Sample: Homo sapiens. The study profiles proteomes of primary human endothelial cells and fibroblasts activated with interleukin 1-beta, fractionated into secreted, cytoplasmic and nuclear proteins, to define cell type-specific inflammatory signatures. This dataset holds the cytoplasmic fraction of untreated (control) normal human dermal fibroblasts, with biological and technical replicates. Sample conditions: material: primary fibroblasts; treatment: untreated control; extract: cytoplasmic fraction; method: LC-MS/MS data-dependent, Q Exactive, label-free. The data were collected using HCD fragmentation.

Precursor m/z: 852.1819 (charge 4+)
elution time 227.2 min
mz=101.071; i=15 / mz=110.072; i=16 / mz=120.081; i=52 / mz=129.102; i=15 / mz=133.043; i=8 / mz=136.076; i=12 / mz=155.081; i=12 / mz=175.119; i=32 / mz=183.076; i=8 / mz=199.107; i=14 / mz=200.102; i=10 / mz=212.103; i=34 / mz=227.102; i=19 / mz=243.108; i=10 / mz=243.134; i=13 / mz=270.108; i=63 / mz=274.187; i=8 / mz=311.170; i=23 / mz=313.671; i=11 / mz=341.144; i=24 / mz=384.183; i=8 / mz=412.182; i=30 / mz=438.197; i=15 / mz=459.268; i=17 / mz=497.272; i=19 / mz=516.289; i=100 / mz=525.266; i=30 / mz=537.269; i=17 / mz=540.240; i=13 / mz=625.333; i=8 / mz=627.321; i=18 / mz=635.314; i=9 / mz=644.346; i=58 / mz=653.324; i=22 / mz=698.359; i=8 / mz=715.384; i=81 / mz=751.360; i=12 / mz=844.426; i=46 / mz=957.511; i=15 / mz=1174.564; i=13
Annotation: y1 175.119 | y2 274.187 | y4 459.268 | y5 516.289 | y6 644.346 | y7 715.384 | y8 844.426 | y9 957.511 | y11 1174.564 | y15³⁺ 537.269 | b7 540.240 | b8 653.324 | y6-NH3 627.321 | y7-NH3 698.359 | b8-H2O 635.314 | a2 101.071 | a8 625.333 | int. PG 155.081 | int. PE-CO 199.107 | int. AQ 200.102 | int. PN 212.103 | int. PE 227.102 | int. QGG 243.108 | int. LE 243.134 | int. PGD 270.108 | int. PNV 311.170 | int. EPN 341.144 | int. PGDAA 412.182 | int. PEPN 438.197 | int. PGDAAL 525.266 | imm(H) 110.072 | imm(F) 120.081 | imm(C(cam)) 133.043
Putative IDs:
- GAPGDAALPEPNVFLIFSHGLQGC(cam)LEAQGGQVR, 0.90
PTMs: carbamidomethylation on C24; Molecular formula: C150H233N43O46S; Precursor mass error: +1.4 ppm; Explained intensity: 91%; Bond coverage: 12 of 32; Precursor neutral mass: 3404.698 Da; Residues the ladder does not order: G1-A7, P9-S18, H19-Q22, G23-C24, G30-Q31